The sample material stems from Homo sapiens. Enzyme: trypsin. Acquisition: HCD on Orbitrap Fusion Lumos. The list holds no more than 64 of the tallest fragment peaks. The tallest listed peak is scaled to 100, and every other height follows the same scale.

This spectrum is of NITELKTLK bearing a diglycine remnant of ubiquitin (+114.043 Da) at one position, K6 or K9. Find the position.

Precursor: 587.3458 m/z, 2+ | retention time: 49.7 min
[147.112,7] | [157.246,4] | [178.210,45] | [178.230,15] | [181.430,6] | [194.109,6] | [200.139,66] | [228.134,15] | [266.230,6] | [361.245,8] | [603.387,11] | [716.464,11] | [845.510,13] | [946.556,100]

The location is K6: NITELK[GG]TLK. When tested against y1 at 147.112 and y3 at 361.245, the placement at K6 holds and the placement at K9 does not.

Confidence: high, 99%
Ions assigned:
ion	m/z
y7	946.556
a2	200.139
b2	228.134
y6	845.510
y5	716.464
y4	603.387
y3	361.245
y1	147.112